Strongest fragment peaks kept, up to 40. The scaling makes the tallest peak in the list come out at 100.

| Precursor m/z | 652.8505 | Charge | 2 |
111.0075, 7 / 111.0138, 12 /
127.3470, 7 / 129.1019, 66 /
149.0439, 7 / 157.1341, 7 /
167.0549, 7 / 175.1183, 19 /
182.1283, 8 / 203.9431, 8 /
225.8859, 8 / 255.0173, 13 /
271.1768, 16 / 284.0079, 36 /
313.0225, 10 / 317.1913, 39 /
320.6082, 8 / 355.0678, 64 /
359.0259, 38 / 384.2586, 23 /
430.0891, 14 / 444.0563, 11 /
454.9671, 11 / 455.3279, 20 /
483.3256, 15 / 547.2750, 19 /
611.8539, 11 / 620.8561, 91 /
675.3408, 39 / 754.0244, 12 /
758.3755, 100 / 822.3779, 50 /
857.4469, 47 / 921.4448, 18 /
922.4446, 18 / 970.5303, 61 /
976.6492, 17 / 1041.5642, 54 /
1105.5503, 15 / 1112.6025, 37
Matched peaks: 175.1183 = y1 | 317.1913 = y3 | 547.2750 = y5 | 675.3408 = y6 | 822.3779 = y7 | 921.4448 = y8 | 1105.5503 = y10 | 271.1768 = b3 | 384.2586 = b4 | 483.3256 = b5 | 758.3755 = y7-CH4SO | 857.4469 = y8-CH4SO | 970.5303 = y9-CH4SO | 1041.5642 = y10-CH4SO | 1112.6025 = y11-CH4SO | 182.1283 = b2-H2O | 922.4446 = y8 iso1
Likeliest peptide: KAALVM[Oxidation]QTEAAR
Posterior probability: 0.99
Elemental formula: C54H97N17O18S
Monoisotopic mass: 1303.6918 Da
Precursor mass error: -4.1 ppm
Intensity explained: 54%
Backbone bonds with an ion: 8 of 11
Protein: Sterile alpha motif domain-containing protein 3 (SAMD3, Q8N6K7)
Location: 78-89
Taxon: Homo sapiens

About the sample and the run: The sample was sourced from Homo sapiens. Cleaved with trypsin. Precursors were fragmented using HCD.